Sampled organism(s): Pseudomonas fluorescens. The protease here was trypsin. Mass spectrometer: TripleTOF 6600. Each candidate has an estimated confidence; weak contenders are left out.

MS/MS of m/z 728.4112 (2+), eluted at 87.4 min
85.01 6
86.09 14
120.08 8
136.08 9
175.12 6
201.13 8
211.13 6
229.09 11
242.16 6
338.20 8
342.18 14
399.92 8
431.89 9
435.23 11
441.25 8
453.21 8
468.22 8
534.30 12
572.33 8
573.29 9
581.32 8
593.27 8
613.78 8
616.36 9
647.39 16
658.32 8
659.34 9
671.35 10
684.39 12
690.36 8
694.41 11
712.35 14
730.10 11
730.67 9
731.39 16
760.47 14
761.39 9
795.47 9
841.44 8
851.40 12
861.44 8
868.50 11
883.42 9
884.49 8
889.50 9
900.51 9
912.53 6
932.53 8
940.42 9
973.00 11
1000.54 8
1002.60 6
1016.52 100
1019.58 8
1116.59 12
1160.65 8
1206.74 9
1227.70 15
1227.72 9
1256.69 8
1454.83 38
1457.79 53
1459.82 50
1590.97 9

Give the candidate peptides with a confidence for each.
#1 EVPLQEIIVPYR, 99%

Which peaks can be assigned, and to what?
immonium L/I = 86.09 | immonium Y = 136.08 | y1 = 175.12 | a2 = 201.13 | y3 = 435.23 | y4 = 534.30 | y5 = 647.39 | y6 = 760.47 | y7 = 889.50 | y8-NH3 = 1000.54 | y10 = 1227.70

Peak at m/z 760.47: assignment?
Assignment for m/z 760.47: y6, i.e. the last 6 residues (IIVPYR), charge 1+.

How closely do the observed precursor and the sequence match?
m/z calculated: 728.4139. Resulting error: -3.8 ppm.

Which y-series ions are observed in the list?
y1, y3, y4, y5, y6, y7 and y10.